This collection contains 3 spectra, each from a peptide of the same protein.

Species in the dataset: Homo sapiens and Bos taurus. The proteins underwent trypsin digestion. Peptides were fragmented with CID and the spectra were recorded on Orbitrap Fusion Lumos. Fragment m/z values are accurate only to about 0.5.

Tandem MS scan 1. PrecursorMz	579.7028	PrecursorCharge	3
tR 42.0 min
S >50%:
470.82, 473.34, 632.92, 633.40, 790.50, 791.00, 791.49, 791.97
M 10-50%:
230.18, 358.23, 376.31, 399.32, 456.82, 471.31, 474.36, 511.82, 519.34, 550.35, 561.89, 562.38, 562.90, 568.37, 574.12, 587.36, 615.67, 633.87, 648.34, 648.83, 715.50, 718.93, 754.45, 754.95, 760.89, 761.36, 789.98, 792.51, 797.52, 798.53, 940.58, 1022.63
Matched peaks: y1 +K[TMT6plex] 376.31, y2 +P 473.34, y3 +N 587.36, y5 +PL 797.52, y5++ 399.32, y7 +PQ 1022.63, y7++ 511.82, y9++ +GK[TMT6plex] 718.93, b3 +[TMT6plex]-AGK[TMT6plex] 715.50, b5 +PQ 940.58, b5++ 470.82, b6++ +P 519.34, b8++ +LN 632.92, b2 or y1-H2O 358.23, y2 M+1 474.36, y5 M+1 798.53
Best hit: [TMT6plex]-AGK[TMT6plex]PQPLNPK[TMT6plex] - 99%

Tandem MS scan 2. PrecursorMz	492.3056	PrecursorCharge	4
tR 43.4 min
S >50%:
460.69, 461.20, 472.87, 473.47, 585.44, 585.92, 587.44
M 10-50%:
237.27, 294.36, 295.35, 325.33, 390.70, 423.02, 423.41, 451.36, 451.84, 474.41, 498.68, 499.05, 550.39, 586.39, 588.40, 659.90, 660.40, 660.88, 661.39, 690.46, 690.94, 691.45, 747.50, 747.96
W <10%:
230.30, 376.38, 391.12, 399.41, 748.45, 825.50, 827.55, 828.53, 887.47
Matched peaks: y1 +K[TMT6plex] 376.38, y2 +P 473.47, y2++ 237.27, y5++ +PLN 399.41, y8+++ +K[TMT6plex]PQ 460.69, b5++ 472.87, b7++ +PQ 585.44, b10++ +PLN 747.50, y3++ or b4++ 294.36, y3 or b4 587.44, b9++ or y8++ 690.46, y2 M+1 474.41
Best hit: [TMT6plex]-TQAGK[TMT6plex]PQPLNPK[TMT6plex] - 99%

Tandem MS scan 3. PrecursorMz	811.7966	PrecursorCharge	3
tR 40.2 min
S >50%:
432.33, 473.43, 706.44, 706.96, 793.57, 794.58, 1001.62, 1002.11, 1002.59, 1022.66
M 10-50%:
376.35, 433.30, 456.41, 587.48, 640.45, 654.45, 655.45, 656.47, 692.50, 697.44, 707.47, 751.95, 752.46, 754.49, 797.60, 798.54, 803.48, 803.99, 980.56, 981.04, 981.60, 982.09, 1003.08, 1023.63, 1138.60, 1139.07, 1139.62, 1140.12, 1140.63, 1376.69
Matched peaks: y1 +K[TMT6plex] 376.35, y2 +P 473.43, y3 +N 587.48, y5 +PL 797.60, y7 +PQ 1022.66, y10++ +AGK[TMT6plex] 754.49, y14++ 1001.62, b2 +[TMT6plex]-SD 432.33, b4 +HQ 697.44, b9++ 706.44, b14++ 981.04, b14+++ 654.45, y2-NH3 456.41, b7-NH3 980.56, b2 M+1 433.30, y7 M+1 1023.63
Best hit: [TMT6plex]-SDHQTQAGK[TMT6plex]PQPLNPK[TMT6plex] - 99%

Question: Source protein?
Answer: Beta-crystallin B2 (CRYBB2, P02522, Bos taurus).

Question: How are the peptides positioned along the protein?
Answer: SDHQTQAGKPQPLNPK (3-18), TQAGKPQPLNPK (7-18), AGKPQPLNPK (9-18).

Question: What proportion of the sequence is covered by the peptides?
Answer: 16 of 205 amino acid residues (8%).